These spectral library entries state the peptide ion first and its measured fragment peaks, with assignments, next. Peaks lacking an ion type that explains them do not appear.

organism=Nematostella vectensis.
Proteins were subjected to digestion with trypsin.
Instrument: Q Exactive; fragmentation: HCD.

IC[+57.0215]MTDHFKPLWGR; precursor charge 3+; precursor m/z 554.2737
120.081|44 <immonium F>
274.122|36 <b2>
520.792|32 <y8^2>
628.356|100 <y5>
628.833|29 <y10^2>
694.347|65 <y11^2>
756.454|35 <y6>
765.365|22 <y12-H2O^2>
774.367|84 <y12^2>
903.516|35 <y7>
How sure: almost certain, 99%

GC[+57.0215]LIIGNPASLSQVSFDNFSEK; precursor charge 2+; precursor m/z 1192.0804
218.059|33 <b2>
331.143|100 <b3>
363.187|14 <y3>
416.232|16 <a4>
444.227|52 <b4>
510.256|8 <y4>
529.318|6 <a5>
557.311|10 <b5>
624.298|19 <y5>
711.350|22 <b7-NH3>
728.374|7 <b7>
739.324|14 <y6>
828.400|9 <y15^2>
886.391|14 <y7>
973.423|61 <y8>
1072.496|21 <y9>
1200.555|10 <y10>
1287.586|39 <y11>
1400.670|13 <y12>
1487.701|23 <y13>
1558.732|8 <y14>
1637.794|7 <y15-H2O>
1638.768|10 <y15-NH3>
1655.791|89 <y15>
1769.824|10 <y16>
1826.854|44 <y17>
1939.939|17 <y18>
How sure: almost certain, 99%

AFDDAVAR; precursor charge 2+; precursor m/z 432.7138
72.081|62 <immonium V>
88.040|3 <immonium D>
120.081|100 <immonium F>
175.119|13 <y1>
191.118|75 <a2>
219.112|15 <b2>
246.155|3 <y2>
263.103|3 <int FD>
302.099|3 <int DDA>
345.225|7 <y3>
416.260|17 <y4>
531.289|15 <y5>
646.315|37 <y6>
How sure: almost certain, 99%

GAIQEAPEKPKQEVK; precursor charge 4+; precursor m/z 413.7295
129.066|16 <b2>
129.102|100 <y1-H2O>
130.086|24 <y1-NH3>
147.113|26 <y1>
242.150|18 <b3>
246.180|13 <y2>
361.545|22 <y9^3>
364.718|6 <y6^2>
428.765|7 <y7^2>
503.280|13 <y4>
541.814|58 <y9^2>
577.337|13 <y10^2>
641.853|13 <y11^2>
697.372|16 <y12-NH3^2>
705.880|7 <y12^2>
728.426|22 <y6>
How sure: almost certain, 99%

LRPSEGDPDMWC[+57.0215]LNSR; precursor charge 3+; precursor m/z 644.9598
159.092|73 <immonium W>
175.119|36 <y1>
213.087|43 <int DP>
253.166|21 <b2-NH3>
270.192|16 <b2>
376.194|24 <y3>
489.279|47 <y4>
589.758|11 <y9^2>
649.309|100 <y5>
755.368|90 <b7>
835.386|66 <y6>
966.423|18 <y7>
967.444|73 <b9>
1098.480|33 <b10>
How sure: almost certain, 99%

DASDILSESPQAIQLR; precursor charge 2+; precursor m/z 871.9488
159.076|12 <a2>
175.119|15 <y1>
187.071|27 <b2>
201.124|5 <int LS>
229.119|11 <int DI>
256.092|5 <b3-H2O>
274.104|12 <b3>
288.203|5 <y2>
316.152|4 <int SDI>
371.120|16 <b4-H2O>
389.131|52 <b4>
416.261|25 <y3>
474.219|18 <a5>
484.205|5 <b5-H2O>
502.216|42 <b5>
615.300|6 <b6>
825.493|65 <y7>
912.523|64 <y8>
1041.563|30 <y9>
1110.591|5 <y10-H2O>
1128.599|100 <y10>
1241.687|60 <y11>
How sure: almost certain, 99%